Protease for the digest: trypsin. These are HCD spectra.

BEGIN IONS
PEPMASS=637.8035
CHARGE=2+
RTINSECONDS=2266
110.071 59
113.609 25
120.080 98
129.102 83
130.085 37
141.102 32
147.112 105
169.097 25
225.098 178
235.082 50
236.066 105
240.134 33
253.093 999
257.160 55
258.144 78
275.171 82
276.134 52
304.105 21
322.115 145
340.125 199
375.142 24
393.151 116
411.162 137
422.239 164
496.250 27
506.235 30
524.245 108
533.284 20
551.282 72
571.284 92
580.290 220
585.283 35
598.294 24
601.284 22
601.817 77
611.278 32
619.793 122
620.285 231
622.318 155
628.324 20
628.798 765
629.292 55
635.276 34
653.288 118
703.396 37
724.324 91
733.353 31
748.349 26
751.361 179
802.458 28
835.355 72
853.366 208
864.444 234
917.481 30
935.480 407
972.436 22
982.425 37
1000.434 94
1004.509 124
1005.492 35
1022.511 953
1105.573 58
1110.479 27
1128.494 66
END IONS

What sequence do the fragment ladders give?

A precursor at m/z 637.8035 with charge 2+ means a neutral mass of 1273.592 Da.

y ladder from the C-terminus, baseline water + proton = 19.018:
y1 147.112: +128.094 = K
y2 275.171: +128.059 = Q
y3 422.239: +147.068 = F
y4 551.282: +129.043 = E
y5 622.318: +71.036 = A
y6 751.361: +129.043 = E
y7 864.444: +113.083 = L/I
y8 935.480: +71.036 = A
y9 1022.511: +87.031 = S
Remainder from the last y ion to MH+: 252.09 = maybe D + H; order not shown

b ions, from the N-terminus, starting at a proton (1.007):
b2 253.093: +252.086 = maybe D + H; order not shown
b3 340.125: +87.032 = S
b4 411.162: +71.037 = A
b5 524.245: +113.083 = L/I
b6 653.288: +129.043 = E
b7 724.324: +71.036 = A
b8 853.366: +129.042 = E
b9 1000.434: +147.068 = F
b10 1128.494: +128.060 = Q
From the end of the b ladder to the whole peptide (MH+, less water): 128.10 = K

That gives [gap 252.086]SALEAEFQK; these steps do not settle the rest. Each L may be isoleucine.

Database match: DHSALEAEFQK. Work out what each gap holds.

- DH: calculated 252.086, observed 252.086
Peptide mass: 1273.594 Da (calculated).

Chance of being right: 99%
Annotation:
imm H: 110.071
imm F: 120.080
y1-H2O: 129.102
y1-NH3: 130.085
y1: 147.112
a2: 225.098
b2-H2O: 235.082
b2: 253.093
y2-H2O: 257.160
y2-NH3: 258.144
y2: 275.171
internal-FQ: 276.134
b3-H2O: 322.115
b3: 340.125
b4-H2O: 393.151
b4: 411.162
y3: 422.239
a5: 496.250
b5-H2O: 506.235
b5: 524.245
y4: 551.282
y10-H2O^2: 571.284
y10^2: 580.290
y5: 622.318
p-H2O^2: 628.798
p-NH3^2: 629.292
b6-H2O: 635.276
b6: 653.288
b7: 724.324
y6-H2O: 733.353
y6: 751.361
b8-H2O: 835.355
b8: 853.366
y7: 864.444
y8: 935.480
a9: 972.436
b9-H2O: 982.425
b9: 1000.434
y9-H2O: 1004.509
y9-NH3: 1005.492
y9: 1022.511
b10-H2O: 1110.479
b10: 1128.494